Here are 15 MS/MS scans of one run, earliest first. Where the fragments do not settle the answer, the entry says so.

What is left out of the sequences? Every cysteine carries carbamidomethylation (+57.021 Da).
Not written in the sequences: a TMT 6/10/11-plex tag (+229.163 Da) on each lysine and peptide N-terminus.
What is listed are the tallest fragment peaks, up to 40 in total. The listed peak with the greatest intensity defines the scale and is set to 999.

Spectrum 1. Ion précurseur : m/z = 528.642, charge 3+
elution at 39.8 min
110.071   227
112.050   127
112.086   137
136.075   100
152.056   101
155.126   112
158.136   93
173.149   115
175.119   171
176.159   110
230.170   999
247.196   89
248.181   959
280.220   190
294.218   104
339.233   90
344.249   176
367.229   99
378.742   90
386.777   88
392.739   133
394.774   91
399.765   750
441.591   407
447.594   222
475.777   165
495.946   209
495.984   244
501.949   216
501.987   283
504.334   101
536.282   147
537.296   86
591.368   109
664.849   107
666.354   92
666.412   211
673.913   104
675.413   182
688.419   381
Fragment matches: whole tag (230.170) | b1(2+) (294.218) | b3-H3PO4(2+) (399.765) | p-H3PO4(3+) (495.984) | y3 (504.334) | y4 (591.368) | y5 (688.419)
Candidate sequences: {"KQT[Phospho]PSAGK": "high"}
Explained intensity: 32% | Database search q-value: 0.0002

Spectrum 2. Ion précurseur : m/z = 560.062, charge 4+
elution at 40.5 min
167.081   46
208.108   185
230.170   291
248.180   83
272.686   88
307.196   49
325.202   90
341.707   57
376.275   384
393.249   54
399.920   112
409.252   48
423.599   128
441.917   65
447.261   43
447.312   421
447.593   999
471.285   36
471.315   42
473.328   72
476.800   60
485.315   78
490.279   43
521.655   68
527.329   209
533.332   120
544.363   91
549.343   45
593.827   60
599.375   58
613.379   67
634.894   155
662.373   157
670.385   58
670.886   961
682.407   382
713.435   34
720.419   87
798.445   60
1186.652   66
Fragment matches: whole tag (230.170) | y3(2+) (272.686) | y4-H3PO4(2+) (307.196) | y1 (376.275) | b6(3+) (409.252) | y2 (447.312) | b7(3+) (447.593) | b4-NH3(2+) (476.800) | b4(2+) (485.315) | y3 (544.363) | b5(2+) (549.343) | b6(2+) (613.379) | b7-NH3(2+) (662.373) | b7(2+) (670.886) | b8(2+) (720.419) | b10-H3PO4(2+) (798.445)
Candidate sequences: {"KRPEQQDVSS[Phospho]PAK": "fairly high"}
Explained intensity: 63%

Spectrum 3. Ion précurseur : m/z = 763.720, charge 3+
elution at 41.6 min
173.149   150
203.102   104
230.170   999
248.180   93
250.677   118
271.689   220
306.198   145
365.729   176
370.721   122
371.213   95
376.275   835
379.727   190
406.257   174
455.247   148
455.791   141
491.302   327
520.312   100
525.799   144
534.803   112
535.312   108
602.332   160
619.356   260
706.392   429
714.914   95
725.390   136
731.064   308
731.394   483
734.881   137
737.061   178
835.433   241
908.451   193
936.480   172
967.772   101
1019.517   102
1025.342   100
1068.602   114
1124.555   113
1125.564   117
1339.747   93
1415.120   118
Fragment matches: internal TT (203.102) | whole tag (230.170) | b2(2+) (271.689) | b3-H3PO4(2+) (306.198) | b4-H3PO4(2+) (370.721) | y1 (376.275) | y2 (491.302) | y3-NH3 (602.332) | y3 (619.356) | y4 (706.392) | p-H3PO4(3+) (731.064) | p-H3PO4(3+)+i (731.394) | y5 (835.433) | b14-H3PO4(2+) (908.451) | y6 (936.480) | b6-NH3 (1019.517) | y8 (1124.555) | y8+i (1125.564)
Candidate sequences: {"RRS[Phospho]EVVESTTESQDK": "low", "RRSEVVEST[Phospho]TESQDK": "very low", "RRSEVVES[Phospho]TTESQDK": "very low", "RRSEVVESTT[Phospho]ESQDK": "very low"}

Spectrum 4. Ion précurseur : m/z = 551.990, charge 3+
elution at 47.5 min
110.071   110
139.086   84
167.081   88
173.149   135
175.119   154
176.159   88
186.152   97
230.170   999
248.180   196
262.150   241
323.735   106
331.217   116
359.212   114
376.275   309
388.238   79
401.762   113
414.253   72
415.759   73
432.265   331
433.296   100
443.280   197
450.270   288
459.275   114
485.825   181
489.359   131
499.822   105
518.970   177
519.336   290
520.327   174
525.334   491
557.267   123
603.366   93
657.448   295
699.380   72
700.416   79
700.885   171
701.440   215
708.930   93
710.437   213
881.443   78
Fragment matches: whole tag (230.170) | a1 (331.217) | b1 (359.212) | y1 (376.275) | b3(2+) (415.759) | b4-H3PO4(2+) (450.270) | y2 (489.359) | y4 (657.448)
Candidate sequences: {"ENKS[Phospho]PAIK": "high"}
Explained intensity: 32% | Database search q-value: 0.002

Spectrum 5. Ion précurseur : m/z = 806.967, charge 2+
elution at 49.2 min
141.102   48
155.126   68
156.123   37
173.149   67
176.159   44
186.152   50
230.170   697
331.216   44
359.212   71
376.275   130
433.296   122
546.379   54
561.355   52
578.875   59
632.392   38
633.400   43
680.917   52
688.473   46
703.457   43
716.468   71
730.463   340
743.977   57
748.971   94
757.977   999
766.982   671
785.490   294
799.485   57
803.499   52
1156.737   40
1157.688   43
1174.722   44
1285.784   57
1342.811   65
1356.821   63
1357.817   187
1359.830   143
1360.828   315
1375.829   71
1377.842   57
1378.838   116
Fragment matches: whole tag (230.170) | a1 (331.216) | b1 (359.212) | y1 (376.275) | y2 (433.296) | y3 (546.379) | y7-H3PO4(2+) (578.875) | a2 (688.473) | b2 (716.468) | y5 (730.463) | p-H3PO4(2+) (757.977) | b3-H3PO4 (785.490) | y6-H3PO4 (799.485) | y7-H3PO4 (1156.737)
Candidate sequences: {"EKS[Phospho]PSLGK": "high"}
Explained intensity: 54%

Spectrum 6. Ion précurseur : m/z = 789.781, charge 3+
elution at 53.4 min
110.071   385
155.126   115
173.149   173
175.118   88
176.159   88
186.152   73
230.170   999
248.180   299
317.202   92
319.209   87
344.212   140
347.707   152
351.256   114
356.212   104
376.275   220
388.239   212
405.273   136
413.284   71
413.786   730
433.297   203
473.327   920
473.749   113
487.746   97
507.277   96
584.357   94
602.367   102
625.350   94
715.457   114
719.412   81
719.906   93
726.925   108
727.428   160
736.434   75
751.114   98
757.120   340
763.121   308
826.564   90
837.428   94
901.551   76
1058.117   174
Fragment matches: whole tag (230.170) | y1 (376.275) | b3-H3PO4(2+) (413.786) | y2 (473.327) | y3-H2O (584.357) | y3 (602.367) | y4 (715.457) | p-H3PO4(3+) (757.120) | b3-H3PO4 (826.564) | y6 (901.551)
Candidate sequences: {"KRT[Phospho]PNETTSVLEPK": "fairly high"}
Explained intensity: 47%

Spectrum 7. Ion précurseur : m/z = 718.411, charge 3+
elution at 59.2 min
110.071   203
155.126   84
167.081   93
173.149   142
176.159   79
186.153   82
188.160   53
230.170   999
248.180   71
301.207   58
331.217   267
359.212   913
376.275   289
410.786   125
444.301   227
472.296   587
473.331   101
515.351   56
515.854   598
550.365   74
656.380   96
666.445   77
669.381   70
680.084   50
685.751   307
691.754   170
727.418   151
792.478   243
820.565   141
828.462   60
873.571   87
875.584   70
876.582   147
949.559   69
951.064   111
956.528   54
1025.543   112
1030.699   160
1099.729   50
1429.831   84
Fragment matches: whole tag (230.170) | a1 (331.217) | b1 (359.212) | y1 (376.275) | y3(2+) (410.786) | a2 (444.301) | b2 (472.296) | y5(2+) (515.854) | y6-H3PO4(2+) (550.365) | b4 (656.380) | p-H3PO4(3+) (685.751) | b5 (727.418) | y11-H3PO4(2+) (792.478) | y3 (820.565) | b6 (828.462) | b7 (956.528) | b8-H3PO4 (1025.543) | y5 (1030.699) | y6-H3PO4 (1099.729)
Candidate sequences: {"EIPSATQS[Phospho]PISKK": "high"}
Explained intensity: 74% | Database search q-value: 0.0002

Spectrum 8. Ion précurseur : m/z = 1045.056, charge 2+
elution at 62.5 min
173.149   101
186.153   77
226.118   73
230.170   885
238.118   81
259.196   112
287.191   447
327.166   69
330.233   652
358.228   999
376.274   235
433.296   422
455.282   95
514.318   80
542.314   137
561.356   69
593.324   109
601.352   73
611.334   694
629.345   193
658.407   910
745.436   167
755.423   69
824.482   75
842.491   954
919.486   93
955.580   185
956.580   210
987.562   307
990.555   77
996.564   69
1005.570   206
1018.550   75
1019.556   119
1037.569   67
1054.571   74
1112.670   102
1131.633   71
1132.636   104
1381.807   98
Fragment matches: internal PQ (226.118) | whole tag (230.170) | a1 (259.196) | b1 (287.191) | a2 (330.233) | b2 (358.228) | y1 (376.274) | y2 (433.296) | b3 (455.282) | a4 (514.318) | b4 (542.314) | y3 (561.356) | a5 (601.352) | b5-H2O (611.334) | b5 (629.345) | y4 (658.407) | y5 (745.436) | y6-H2O (824.482) | y6 (842.491) | y7 (955.580) | y7+i (956.580)
Candidate sequences: {"GAPSSPAT[Phospho]GVLPSPQGK": "medium", "GAPSS[Phospho]PATGVLPSPQGK": "very low"}

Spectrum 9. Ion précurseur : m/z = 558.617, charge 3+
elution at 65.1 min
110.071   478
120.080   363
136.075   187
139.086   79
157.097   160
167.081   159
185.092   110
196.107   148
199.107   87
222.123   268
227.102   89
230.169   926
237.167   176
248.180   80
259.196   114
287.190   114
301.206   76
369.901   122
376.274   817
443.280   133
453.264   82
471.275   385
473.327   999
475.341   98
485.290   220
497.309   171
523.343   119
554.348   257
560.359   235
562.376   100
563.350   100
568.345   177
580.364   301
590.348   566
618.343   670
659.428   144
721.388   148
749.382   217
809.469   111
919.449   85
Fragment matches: immonium F (120.080) | internal PS-CO (157.097) | internal PS-H2O (167.081) | internal PS (185.092) | whole tag (230.169) | y2(2+) (237.167) | a1 (259.196) | b1 (287.190) | y1 (376.274) | a3 (443.280) | b3-H2O (453.264) | b3 (471.275) | y2 (473.327) | y3 (560.359) | a4 (590.348) | b4 (618.343) | a5 (721.388) | b5 (749.382) | b7-H3PO4 (919.449)
Candidate sequences: {"GPSFMTS[Phospho]PSPK": "medium", "GPSFMT[Phospho]SPSPK": "very low"}

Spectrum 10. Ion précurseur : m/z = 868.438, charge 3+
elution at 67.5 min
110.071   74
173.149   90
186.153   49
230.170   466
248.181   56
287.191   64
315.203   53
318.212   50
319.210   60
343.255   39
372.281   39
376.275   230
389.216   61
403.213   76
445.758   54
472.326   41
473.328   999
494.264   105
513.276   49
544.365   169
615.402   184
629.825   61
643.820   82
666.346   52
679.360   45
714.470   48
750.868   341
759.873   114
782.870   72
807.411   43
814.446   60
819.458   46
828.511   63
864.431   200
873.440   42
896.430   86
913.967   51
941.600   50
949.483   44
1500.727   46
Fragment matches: whole tag (230.170) | y1 (376.275) | b5(2+) (403.213) | y2 (473.328) | b7-H3PO4(2+) (494.264) | y3 (544.365) | y4 (615.402) | y5 (714.470) | b12-H3PO4(2+) (782.870) | y6 (828.511) | b14-H3PO4(2+) (896.430) | y7 (941.600)
Candidate sequences: {"TGTCRIS[Phospho]M[Oxidation]SEVDLNVAAPK": "fairly high", "TGTCRISM[Oxidation]S[Phospho]EVDLNVAAPK": "very low", "T[Phospho]GTCRISM[Oxidation]SEVDLNVAAPK": "very low"}
Explained intensity: 56% | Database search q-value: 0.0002

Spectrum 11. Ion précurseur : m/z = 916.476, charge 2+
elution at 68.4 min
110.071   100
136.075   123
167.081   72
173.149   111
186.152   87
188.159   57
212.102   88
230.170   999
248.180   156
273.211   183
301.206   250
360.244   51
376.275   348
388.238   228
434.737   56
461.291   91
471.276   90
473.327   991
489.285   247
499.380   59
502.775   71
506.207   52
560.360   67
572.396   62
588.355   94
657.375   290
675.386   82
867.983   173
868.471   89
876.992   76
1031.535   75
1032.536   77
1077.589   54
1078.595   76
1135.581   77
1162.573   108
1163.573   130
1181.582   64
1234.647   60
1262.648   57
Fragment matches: immonium Y (136.075) | internal PGG (212.102) | whole tag (230.170) | a1 (273.211) | b1 (301.206) | a2 (360.244) | y1 (376.275) | b2 (388.238) | a3 (461.291) | b3-H2O (471.276) | y2 (473.327) | b3 (489.285) | internal PGGYM (506.207) | a4 (560.360) | y3 (572.396) | b4 (588.355) | b5-H3PO4 (657.375) | b8-H3PO4 (868.471) | b9-H3PO4 (1031.535) | b9-H3PO4+i (1032.536) | y8 (1077.589) | b10-H3PO4 (1162.573) | b10-H3PO4+i (1163.573)
Candidate sequences: {"ASTVS[Phospho]PGGYMVPK": "high"}
Explained intensity: 77% | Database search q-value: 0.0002

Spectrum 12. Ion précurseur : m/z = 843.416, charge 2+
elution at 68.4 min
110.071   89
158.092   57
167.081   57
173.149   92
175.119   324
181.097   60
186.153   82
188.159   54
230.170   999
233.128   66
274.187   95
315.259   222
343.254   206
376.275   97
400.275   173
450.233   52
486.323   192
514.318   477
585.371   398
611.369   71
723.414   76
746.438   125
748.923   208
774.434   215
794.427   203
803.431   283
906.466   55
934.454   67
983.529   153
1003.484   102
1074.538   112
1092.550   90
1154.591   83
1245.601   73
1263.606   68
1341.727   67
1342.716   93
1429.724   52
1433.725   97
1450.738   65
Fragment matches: y1-NH3 (158.092) | y1 (175.119) | whole tag (230.170) | y2 (274.187) | a1 (315.259) | b1 (343.254) | b2 (400.275) | a3 (486.323) | b3 (514.318) | y5 (585.371) | b4 (611.369) | a5 (746.438) | b5 (774.434) | p-H3PO4(2+) (794.427) | b7-H3PO4 (1003.484) | y9-H3PO4 (1074.538) | y11-H3PO4 (1245.601)
Candidate sequences: {"LGNPYCS[Phospho]PTLVR": "high"}
Explained intensity: 66% | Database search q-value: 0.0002

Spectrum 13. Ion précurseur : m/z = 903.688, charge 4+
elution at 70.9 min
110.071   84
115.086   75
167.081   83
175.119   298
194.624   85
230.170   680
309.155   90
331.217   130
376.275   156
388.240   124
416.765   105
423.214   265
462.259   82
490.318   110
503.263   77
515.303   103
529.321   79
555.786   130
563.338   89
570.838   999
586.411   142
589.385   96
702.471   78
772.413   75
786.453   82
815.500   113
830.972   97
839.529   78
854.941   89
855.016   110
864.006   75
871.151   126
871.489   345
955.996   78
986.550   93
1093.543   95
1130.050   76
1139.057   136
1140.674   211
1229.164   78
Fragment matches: y1 (175.119) | y3(2+) (194.624) | whole tag (230.170) | y2 (331.217) | y3 (388.240) | b5(2+) (416.765) | y8(2+) (423.214) | y4 (503.263) | b7(2+) (529.321) | y11-H3PO4(2+) (555.786) | b3 (563.338) | b8-H3PO4(2+) (570.838) | b5-NH3 (815.500) | b13-H3PO4(2+) (830.972) | b8-H3PO4 (1140.674)
Candidate sequences: {"FSVIRPQT[Phospho]PPPQTPSSCLTPVS[Phospho]PGTSDGRR": "medium"}

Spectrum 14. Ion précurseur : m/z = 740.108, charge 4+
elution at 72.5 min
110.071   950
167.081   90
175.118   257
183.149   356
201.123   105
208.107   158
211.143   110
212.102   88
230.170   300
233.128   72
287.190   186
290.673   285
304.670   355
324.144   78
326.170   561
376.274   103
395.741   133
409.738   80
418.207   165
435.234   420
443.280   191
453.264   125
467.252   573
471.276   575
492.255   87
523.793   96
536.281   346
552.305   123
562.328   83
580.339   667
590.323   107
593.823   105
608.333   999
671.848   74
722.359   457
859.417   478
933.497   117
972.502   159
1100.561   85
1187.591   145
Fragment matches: immonium H (110.071) | y1 (175.118) | internal PL-CO (183.149) | internal PL (211.143) | internal PN (212.102) | whole tag (230.170) | b1 (287.190) | b4(2+) (304.670) | internal HW (324.144) | internal PLD (326.170) | b6(2+) (409.738) | y3-NH3 (418.207) | y3 (435.234) | a3 (443.280) | b3-H2O (453.264) | b7(2+) (467.252) | b3 (471.276) | b8(2+) (523.793) | y4 (536.281) | b9(2+) (552.305) | a4 (580.339) | b4-H2O (590.323) | b10-H2O(2+) (593.823) | b4 (608.333) | y5 (722.359) | y6 (859.417) | b7 (933.497) | y7 (972.502) | y8 (1100.561) | y9 (1187.591)
Candidate sequences: {"GPSHPLDLGTSS[Phospho]PNTSQIHWTPYR": "low", "GPSHPLDLGT[Phospho]SSPNTSQIHWTPYR": "very low", "GPSHPLDLGTSSPNT[Phospho]SQIHWTPYR": "very low", "GPSHPLDLGTS[Phospho]SPNTSQIHWTPYR": "very low"}

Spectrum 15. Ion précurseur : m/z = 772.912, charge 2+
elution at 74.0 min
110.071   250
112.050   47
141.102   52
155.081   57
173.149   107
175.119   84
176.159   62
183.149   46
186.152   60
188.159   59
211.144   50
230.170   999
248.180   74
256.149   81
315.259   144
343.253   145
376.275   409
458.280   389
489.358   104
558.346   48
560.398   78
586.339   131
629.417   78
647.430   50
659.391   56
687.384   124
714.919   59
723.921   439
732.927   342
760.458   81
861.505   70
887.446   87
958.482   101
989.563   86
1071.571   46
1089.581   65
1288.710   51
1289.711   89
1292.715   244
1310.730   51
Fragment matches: whole tag (230.170) | a1 (315.259) | b1 (343.253) | y1 (376.275) | b2 (458.280) | y2 (489.358) | a3 (558.346) | y3 (560.398) | b3 (586.339) | y4-H3PO4 (629.417) | a4 (659.391) | b4 (687.384) | p-H3PO4(2+) (723.921) | y5-H3PO4 (760.458) | y6-H3PO4 (861.505) | b6-H3PO4 (887.446) | b7-H3PO4 (958.482) | y7-H3PO4 (989.563) | b8-H3PO4 (1071.571)
Candidate sequences: {"LDQTMS[Phospho]ALK": "high"}
Explained intensity: 65% | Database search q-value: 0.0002

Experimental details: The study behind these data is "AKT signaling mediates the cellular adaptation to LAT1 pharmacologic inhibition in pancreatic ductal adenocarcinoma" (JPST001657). The sample comes from Homo sapiens. The digestion used trypsin. Spectra were acquired on Q Exactive.